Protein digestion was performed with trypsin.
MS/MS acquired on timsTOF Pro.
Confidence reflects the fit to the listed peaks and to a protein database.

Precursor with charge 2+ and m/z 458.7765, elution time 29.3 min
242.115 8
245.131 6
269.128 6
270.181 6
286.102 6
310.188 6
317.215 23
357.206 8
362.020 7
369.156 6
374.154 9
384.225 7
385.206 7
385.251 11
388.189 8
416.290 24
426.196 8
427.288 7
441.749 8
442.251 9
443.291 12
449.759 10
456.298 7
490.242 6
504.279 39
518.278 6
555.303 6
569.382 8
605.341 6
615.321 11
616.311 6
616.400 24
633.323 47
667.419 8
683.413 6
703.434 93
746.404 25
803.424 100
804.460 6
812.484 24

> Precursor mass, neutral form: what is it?
That works out to 915.538 Da: (m/z − 1.00728) × 2.

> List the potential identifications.
NVSSLVGLK
Probability correct: 99%

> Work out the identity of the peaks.
int. LVG at 270.181, y3 at 317.215, b4 at 388.189, y4 at 416.290, y6 at 616.400, y7 at 703.434
Likely interfering peptide: LGIESLER, 2+, precursor 458.76. Ions: y4 at 504.279, y5 at 633.323, y6 at 746.404, y7 at 803.424